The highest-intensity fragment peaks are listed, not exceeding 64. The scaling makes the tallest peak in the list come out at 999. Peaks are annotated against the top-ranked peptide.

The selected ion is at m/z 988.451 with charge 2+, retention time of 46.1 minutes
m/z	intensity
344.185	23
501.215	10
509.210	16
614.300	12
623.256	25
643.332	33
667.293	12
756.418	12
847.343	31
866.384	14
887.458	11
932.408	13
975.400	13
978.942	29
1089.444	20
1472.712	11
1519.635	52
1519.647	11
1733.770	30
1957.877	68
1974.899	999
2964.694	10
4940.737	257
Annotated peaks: 509.210 y4; 623.256 y5; 847.343 y7; 975.400 y8; 1089.444 y9; 667.293 y11++; 1519.635 y13; 1733.770 y15; 344.185 b3; 643.332 b6; 756.418 b7; 887.458 b8
Assignment: LETLGELMNQSHNSC[Carbamidomethyl]SR (prob. 99%)
PTMs: carbamidomethylation on C15 | Formula: C78H130N26O30S2 | Explained intensity: 16% | Backbone bonds with an ion: 10 of 16 | Measured neutral mass: 1974.887 Da | Order not shown by the fragments: L1-E2, G5-E6, S11-H12, S14-R17

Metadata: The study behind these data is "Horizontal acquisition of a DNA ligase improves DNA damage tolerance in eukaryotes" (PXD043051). The sample was obtained from Adineta vaga. Digestion was done with trypsin. Source instrument: timsTOF Pro.